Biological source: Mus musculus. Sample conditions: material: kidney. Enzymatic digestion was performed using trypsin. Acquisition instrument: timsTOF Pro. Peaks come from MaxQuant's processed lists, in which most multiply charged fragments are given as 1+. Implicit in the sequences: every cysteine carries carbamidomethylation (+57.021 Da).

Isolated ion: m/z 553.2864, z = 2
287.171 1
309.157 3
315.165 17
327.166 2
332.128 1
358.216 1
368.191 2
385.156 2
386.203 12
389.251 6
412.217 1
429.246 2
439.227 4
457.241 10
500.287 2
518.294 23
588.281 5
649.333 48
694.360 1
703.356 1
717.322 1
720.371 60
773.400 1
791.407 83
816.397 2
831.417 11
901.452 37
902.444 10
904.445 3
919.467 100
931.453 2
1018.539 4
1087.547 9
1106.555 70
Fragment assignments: 287.17 a3 | 315.17 b3 | 332.13 int AME | 368.19 b4-H2O | 386.20 b4 | 389.25 y2 | 429.25 a5 | 439.23 b5-H2O | 457.24 b5 | 500.29 y3-H2O | 518.29 y3 | 588.28 b6 | 649.33 y4 | 717.32 b7 | 720.37 y5 | 773.40 y6-H2O | 791.41 y6 | 901.45 y7-H2O | 902.44 y7-NH3 | 919.47 y7 | 931.45 b8 | 1018.54 y8
Top candidate: SVQAAMEK(hib)R 90%
Calculated mass: 1104.5597 Da
Precursor error: -1.4 ppm
Explained intensity: 80%
Bonds covered: 8 of 8
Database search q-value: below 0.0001
Protein: Delta(3,5)-Delta(2,4)-dienoyl-CoA isomerase, mitochondrial (Ech1, O35459)
Protein positions: 309-317
Organism: Mus musculus
Observed mass: 1104.558 Da
Residues whose order the peaks leave open: none